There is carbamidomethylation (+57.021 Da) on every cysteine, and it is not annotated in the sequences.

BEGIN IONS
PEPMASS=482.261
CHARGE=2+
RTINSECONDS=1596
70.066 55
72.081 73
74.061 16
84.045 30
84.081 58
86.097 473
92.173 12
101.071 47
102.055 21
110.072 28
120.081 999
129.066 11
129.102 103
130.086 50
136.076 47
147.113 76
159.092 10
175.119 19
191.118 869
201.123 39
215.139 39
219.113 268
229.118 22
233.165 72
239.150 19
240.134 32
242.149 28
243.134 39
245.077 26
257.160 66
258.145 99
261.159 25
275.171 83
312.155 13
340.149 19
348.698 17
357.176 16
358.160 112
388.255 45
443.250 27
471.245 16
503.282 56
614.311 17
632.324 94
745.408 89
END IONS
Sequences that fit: {"AFLEDIQK": "99%"}
PTMs: none
Chemical formula: C44H70N10O14
Monoisotopic mass: 962.5073 Da
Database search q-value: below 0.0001
Species: Aliivibrio salmonicida
Observed mass: 962.507 Da
Peak annotations: 84.045 (immonium E-H2O); 84.081 (immonium K-NH3); 86.097 (immonium L/I); 101.071 (immonium Q); 102.055 (immonium E); 120.081 (immonium F); 129.102 (y1-H2O); 130.086 (y1-NH3); 147.113 (y1); 191.118 (a2); 201.123 (internal DI-CO); 215.139 (internal LE-CO); 219.113 (b2); 229.118 (internal DI); 233.165 (internal FL-CO); 242.149 (internal IQ); 243.134 (internal LE); 245.077 (internal ED); 257.160 (y2-H2O); 258.145 (y2-NH3); 261.159 (internal FL); 275.171 (y2); 340.149 (internal LED-H2O); 357.176 (internal DIQ); 358.160 (internal LED); 388.255 (y3); 471.245 (internal LEDI); 503.282 (y4); 614.311 (y5-H2O); 632.324 (y5); 745.408 (y6)

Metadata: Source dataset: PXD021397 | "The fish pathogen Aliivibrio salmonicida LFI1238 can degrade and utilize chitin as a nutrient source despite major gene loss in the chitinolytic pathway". Organism: Aliivibrio salmonicida LFI1238. Digestion: trypsin. The mass spectrometer used was Q Exactive, with HCD as the fragmentation method.